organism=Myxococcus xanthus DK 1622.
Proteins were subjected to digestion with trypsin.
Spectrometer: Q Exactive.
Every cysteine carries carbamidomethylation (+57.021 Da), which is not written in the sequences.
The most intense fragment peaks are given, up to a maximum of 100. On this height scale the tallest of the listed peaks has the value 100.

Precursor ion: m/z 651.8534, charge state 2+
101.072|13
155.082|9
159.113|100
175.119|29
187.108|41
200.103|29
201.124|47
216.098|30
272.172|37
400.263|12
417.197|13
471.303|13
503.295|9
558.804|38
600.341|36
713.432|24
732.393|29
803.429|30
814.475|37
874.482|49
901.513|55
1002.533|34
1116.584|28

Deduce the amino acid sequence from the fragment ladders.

Precursor record: m/z 651.8534 | charge 2+ | neutral mass 1301.692 Da.

Reading the y ions from the C-terminus, with water plus a proton (19.018) as the start:
y1 175.119: +156.101 = R
y2 272.172: +97.053 = P
y3 400.263: +128.091 = K
y4 471.303: +71.040 = A
y5 600.341: +129.038 = E
y6 713.432: +113.091 = L/I
y7 814.475: +101.043 = T
y8 901.513: +87.038 = S
y10 1116.584: +215.071 = perhaps N + T, or Q + S (order unknown)
Interval from the last y ion to the full peptide (MH+): 186.12 = perhaps S + V (order unknown)

That gives <186.12><215.071>STLEAKPR; these steps do not settle the rest. Leu and Ile weigh the same, so both are written L.

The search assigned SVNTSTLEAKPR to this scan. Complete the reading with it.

SV weighs 186.100, for the gap of 186.12.
NT weighs 215.091, for the gap of 215.071.
Its calculated mass is 1301.694 Da, and the precursor gives 1301.692.

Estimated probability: 0.99
Annotated peaks: 159.113 = a2, 175.119 = y1, 187.108 = b2, 216.098 = int. NT, 272.172 = y2, 400.263 = y3, 471.303 = y4, 558.804 = y10++, 600.341 = y5, 713.432 = y6, 814.475 = y7, 901.513 = y8, 1116.584 = y10